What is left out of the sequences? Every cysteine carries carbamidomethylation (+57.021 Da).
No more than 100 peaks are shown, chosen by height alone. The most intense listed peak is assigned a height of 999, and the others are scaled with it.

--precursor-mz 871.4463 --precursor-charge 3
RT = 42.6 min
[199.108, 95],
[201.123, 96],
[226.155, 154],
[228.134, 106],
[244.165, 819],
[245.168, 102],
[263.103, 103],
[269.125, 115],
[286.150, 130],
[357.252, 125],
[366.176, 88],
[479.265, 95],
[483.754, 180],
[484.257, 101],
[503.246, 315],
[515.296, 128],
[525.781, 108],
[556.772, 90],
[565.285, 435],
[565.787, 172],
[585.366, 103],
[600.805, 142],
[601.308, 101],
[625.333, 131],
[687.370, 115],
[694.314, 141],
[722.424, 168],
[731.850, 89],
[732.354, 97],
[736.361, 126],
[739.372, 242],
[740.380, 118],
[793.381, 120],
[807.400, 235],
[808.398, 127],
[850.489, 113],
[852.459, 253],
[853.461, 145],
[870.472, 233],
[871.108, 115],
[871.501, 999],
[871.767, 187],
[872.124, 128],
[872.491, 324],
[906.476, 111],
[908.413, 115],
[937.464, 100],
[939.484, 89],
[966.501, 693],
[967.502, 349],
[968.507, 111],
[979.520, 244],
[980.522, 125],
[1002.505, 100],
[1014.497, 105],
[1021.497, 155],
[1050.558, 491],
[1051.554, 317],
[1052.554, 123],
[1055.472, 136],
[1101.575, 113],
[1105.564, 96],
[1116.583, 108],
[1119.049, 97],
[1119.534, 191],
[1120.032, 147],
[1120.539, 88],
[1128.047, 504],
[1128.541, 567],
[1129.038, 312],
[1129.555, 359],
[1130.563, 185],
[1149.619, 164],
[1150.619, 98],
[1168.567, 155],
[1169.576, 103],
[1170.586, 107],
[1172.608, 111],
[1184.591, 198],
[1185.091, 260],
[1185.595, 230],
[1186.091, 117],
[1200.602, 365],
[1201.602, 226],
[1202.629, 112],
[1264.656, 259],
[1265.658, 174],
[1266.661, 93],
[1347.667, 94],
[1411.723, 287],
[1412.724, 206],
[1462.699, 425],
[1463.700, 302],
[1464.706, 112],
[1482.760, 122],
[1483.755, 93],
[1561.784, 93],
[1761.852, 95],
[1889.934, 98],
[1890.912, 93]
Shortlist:
* ERPLENLNYAFDVAEKHLDIPK isolated at M+1, 70%
Neutral mass: 2611.317 Da (M+1 peak)
Peak annotations:
mz,ion
244.17,y2
357.25,y3
585.37,y5
722.42,y6
286.15,b2
625.33,b5
739.37,b6
852.46,b7
966.50,b8
483.75,b8^2+
565.29,b9^2+
1200.60,b10
600.81,b10^2+
1347.67,b11
1462.70,b12
731.85,b12^2+
1561.78,b13
1761.85,b15
1889.93,b16
1128.05,b19^2+
1184.59,b20^2+
226.16,y2-18
269.13,b2-17
366.18,b3-17
479.27,b4-17
556.77,b9-17^2+
1119.05,b19-18^2+
1119.53,b19-17^2+
1172.61,a10
228.13,int NL
263.10,int FD
245.17,y2 M+1
484.26,b8^2+ M+1
565.79,b9^2+ M+1
601.31,b10^2+ M+1
732.35,b12^2+ M+1
740.38,b6 M+1
853.46,b7 M+1
967.50,b8 M+1
968.51,b8 M+2
1120.03,b19-17^2+ M+1
1120.54,b19-17^2+ M+2
1128.54,b19^2+ M+1
1129.04,b19^2+ M+2
1185.09,b20^2+ M+1
1185.60,b20^2+ M+2
1186.09,b20^2+ M+3
1201.60,b10 M+1
1463.70,b12 M+1
1464.71,b12 M+2

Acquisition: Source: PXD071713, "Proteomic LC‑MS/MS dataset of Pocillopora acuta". Sample: Pocillopora acuta. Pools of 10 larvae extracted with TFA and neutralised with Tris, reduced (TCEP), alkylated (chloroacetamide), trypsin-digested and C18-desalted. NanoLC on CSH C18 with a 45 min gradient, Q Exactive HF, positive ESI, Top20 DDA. Experimental condition: material: whole larvae (pool of 10); time: stage 4 settler. Digestion was done with trypsin. Measured on Q Exactive HF (HCD).